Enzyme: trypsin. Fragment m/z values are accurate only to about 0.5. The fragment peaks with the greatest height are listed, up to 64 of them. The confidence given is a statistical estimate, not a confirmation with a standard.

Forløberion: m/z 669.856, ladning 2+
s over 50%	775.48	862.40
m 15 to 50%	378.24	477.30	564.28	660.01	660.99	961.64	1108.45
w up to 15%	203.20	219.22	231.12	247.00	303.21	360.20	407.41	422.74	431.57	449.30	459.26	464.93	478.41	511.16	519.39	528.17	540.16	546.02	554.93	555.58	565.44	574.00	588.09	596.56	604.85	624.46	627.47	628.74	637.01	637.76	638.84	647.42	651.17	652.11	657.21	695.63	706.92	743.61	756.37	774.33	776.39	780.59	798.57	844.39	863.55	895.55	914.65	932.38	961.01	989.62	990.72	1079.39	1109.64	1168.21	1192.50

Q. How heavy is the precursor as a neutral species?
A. A neutral mass of 1337.697 Da follows from (m/z − 1.00728) × 2.

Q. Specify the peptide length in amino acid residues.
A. Peptide length = 12 residues.

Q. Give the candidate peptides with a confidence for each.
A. TEFVSPLSAM(+15.99)IK, probability 0.99

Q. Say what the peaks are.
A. 203.20: a2, 231.12: b2, 360.20: b3-H2O, 378.24: b3, 407.41: y3, 449.30: a4, 459.26: b4-H2O, 477.30: b4, 546.02: y10-H2O^2 or b5-H2O, 554.93: y10^2, 564.28: b5, 756.37: b7-H2O, 774.33: b7, 775.48: y7, 776.39: y7 iso1, 862.40: y8, 863.55: y8 iso1, 932.38: b9, 961.64: y9, 1079.39: b10, 1108.45: y10, 1109.64: y10 iso1, 1192.50: b11

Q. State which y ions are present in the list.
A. y3, y7, y8, y9 and y10.

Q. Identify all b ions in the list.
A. b2, b3, b4, b5, b7, b9, b10 and b11.